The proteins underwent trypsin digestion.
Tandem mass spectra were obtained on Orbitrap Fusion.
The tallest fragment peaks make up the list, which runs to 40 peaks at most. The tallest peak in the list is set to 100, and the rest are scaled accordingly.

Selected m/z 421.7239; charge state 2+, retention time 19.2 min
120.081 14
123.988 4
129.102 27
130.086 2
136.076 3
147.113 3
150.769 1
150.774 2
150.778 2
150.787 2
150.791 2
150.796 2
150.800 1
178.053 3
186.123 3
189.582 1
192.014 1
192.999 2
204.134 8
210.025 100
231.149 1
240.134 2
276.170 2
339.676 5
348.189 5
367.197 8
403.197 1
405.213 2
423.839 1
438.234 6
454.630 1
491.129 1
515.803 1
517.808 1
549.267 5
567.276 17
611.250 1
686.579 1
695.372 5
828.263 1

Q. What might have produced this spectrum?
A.
#1 FKEAYGK - 0.99

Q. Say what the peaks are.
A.
ion	m/z
y1-H2O	129.10
y5	567.28
immonium F	120.08
y2	204.13
y3	367.20
y4	438.23
y6	695.37
y6²⁺	348.19
y6-NH3²⁺	339.68
y5-H2O	549.27
y2-H2O	186.12
immonium Y	136.08
y1	147.11
b2	276.17
b3	405.21
y1-NH3	130.09

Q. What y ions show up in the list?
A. y1, y2, y3, y4, y5 and y6.